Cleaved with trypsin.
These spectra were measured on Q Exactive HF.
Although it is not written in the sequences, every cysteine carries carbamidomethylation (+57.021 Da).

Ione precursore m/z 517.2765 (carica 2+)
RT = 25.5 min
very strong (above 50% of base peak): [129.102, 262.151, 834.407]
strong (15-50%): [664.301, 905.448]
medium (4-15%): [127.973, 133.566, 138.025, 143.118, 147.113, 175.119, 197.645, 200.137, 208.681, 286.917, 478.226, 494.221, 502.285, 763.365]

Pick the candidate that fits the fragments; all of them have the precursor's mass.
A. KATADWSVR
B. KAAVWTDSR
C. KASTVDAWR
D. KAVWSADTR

The answer is B. Matching b and y ions: 4 for A, 8 for B, 4 for C and 4 for D.

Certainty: near certain
What each peak is: 175.119: y1; 200.137: b2; 262.151: y2; 478.226: y4; 664.301: y5; 763.365: y6; 834.407: y7; 905.448: y8